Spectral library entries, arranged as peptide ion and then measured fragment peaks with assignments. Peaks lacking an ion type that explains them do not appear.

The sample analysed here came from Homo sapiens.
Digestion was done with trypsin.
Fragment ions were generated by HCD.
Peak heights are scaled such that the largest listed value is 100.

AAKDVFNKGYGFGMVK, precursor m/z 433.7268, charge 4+
104.0529 (6) [immonium M] 115.0865 (5) [a2] 120.0806 (100) [immonium F] 129.1019 (33) [y1-H2O] 130.0859 (9) [y1-NH3] 136.0753 (19) [immonium Y] 147.1123 (16) [y1] 161.0738 (4) [internal-GM-CO] 189.0683 (5) [internal-GM] 246.1801 (13) [y2]
377.2190 (5) [y3] 386.1995 (6) [b4] 485.2712 (11) [b5] 529.2736 (5) [b15^3] 632.3340 (3) [b6] 638.3277 (4) [y6] 858.4167 (6) [y8]
Conf.: 99%

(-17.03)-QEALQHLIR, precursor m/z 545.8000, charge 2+
175.1191 (54) [y1] 241.0817 (10) [b2] 242.1498 (8) [internal-LQ] 251.1501 (12) [internal-HL] 269.6768 (11) [y4^2] 288.2032 (34) [y2] 312.1191 (20) [b3] 325.1936 (14) [y5-NH3^2] 390.2480 (8) [y6^2] 397.2082 (18) [a4]
401.2871 (44) [y3] 425.2029 (15) [b4] 425.7664 (10) [y7^2] 537.2925 (9) [precursor-NH3^2] 538.3472 (100) [y4] 649.3789 (24) [y5-NH3] 666.4051 (65) [y5] 690.3201 (16) [b6] 779.4894 (15) [y6] 803.4056 (9) [b7]
Conf.: 90%

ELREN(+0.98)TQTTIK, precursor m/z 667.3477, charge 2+
101.0712 (10) [immonium Q] 129.1022 (50) [y1-H2O] 130.0862 (55) [y1-NH3] 147.1127 (89) [y1] 215.1386 (15) [a2] 260.1966 (43) [y2] 361.2443 (22) [y3] 399.2344 (14) [b3] 462.2926 (12) [y4] 478.2267 (16) [b8-H2O^2]
487.2311 (11) [b8^2] 514.2613 (10) [internal-LREN(+0.98)] 528.2767 (14) [b4] 528.7509 (37) [b9-H2O^2] 546.2885 (20) [y9^2] 602.8290 (38) [y10^2] 625.2907 (12) [b5-H2O] 643.3038 (100) [b5] 658.3459 (54) [precursor-H2O^2] 691.3979 (48) [y6]
726.3428 (13) [b6-H2O] 744.3559 (17) [b6] 806.4257 (11) [y7] 872.4117 (25) [b7] 955.4476 (12) [b8-H2O] 973.4628 (17) [b8] 1046.5095 (13) [a9] 1056.4954 (33) [b9-H2O] 1074.5072 (48) [b9] 1159.5948 (23) [a10]
1187.5897 (31) [b10]
Conf.: 90%

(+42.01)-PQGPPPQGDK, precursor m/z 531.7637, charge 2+
112.0757 (100) [a1] 127.0866 (6) [internal-GP-CO] 129.1022 (5) [y1-H2O] 147.1128 (4) [y1] 155.0815 (7) [internal-GP] 195.1129 (3) [internal-PP] 226.1182 (3) [internal-PQ] 240.1344 (8) [a2] 250.1189 (5) [b2-H2O] 252.1340 (4) [internal-GPP]
268.1292 (11) [b2] 283.1411 (3) [internal-QGP] 307.1402 (4) [b3-H2O] 319.1620 (7) [y3] 323.1703 (3) [internal-PPQ] 325.1504 (8) [b3] 369.6930 (3) [y7^2] 380.1938 (2) [internal-QGPP] 420.2252 (3) [internal-PPPQ] 422.2051 (3) [b4]
430.1907 (2) [y4-NH3] 477.2462 (4) [internal-PPPQG] 495.2216 (5) [internal-PPQGD] 544.2728 (18) [y5] 623.3147 (5) [y6-H2O] 641.3257 (43) [y6] 738.3781 (27) [y7] 795.3992 (38) [y8] 905.4489 (6) [y9-H2O] 906.4333 (22) [y9-NH3]
923.4605 (3) [y9]
Conf.: 99%